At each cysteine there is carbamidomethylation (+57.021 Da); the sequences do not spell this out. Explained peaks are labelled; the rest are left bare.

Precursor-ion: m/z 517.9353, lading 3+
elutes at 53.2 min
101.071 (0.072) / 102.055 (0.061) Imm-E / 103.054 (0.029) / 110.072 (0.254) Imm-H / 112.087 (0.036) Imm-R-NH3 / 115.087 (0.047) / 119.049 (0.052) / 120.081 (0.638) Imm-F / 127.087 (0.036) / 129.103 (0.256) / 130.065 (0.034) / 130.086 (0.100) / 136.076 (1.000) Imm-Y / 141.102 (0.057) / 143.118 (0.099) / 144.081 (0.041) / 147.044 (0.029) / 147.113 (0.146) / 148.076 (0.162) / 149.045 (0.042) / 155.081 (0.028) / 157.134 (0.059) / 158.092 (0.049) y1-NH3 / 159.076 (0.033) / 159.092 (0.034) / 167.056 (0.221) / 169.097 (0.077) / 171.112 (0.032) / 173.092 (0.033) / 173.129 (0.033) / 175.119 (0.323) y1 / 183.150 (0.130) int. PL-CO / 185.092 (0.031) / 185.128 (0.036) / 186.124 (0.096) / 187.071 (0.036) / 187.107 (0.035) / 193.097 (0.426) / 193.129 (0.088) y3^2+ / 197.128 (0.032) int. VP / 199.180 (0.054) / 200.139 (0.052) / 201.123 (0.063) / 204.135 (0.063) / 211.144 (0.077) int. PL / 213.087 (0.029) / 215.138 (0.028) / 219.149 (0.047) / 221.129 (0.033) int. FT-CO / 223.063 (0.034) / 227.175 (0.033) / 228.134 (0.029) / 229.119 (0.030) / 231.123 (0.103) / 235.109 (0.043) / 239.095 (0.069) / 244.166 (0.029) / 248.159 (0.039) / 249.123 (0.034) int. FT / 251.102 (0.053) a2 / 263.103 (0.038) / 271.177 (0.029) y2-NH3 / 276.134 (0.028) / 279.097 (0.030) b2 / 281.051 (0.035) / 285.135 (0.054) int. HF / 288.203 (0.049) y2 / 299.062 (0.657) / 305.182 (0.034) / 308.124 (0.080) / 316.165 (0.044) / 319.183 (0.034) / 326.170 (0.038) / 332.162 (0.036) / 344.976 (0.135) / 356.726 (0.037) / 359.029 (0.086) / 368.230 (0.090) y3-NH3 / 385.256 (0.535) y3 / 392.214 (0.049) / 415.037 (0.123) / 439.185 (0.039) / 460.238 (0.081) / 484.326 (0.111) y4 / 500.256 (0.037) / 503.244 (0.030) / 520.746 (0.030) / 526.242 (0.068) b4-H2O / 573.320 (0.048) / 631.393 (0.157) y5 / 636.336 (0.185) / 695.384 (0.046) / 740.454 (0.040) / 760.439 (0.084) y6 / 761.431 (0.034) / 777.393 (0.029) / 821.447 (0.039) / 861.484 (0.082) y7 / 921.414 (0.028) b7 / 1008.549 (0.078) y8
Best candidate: YDKHFTEFVPLR
Probability correct: 99%
PTMs: none
Formula: C74H106N18O19
Precursor error: -2.6 ppm
Backbone bonds with an ion: 9 of 11
Taxon: Homo sapiens
Order not shown by the fragments: Y1-D2, K3-H4

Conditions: Biological source: Homo sapiens. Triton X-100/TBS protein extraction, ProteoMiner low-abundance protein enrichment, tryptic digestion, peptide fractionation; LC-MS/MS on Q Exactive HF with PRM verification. The sample: material: liver tissue; method: LC-MS/MS, Q Exactive HF. Acquired with HCD fragmentation.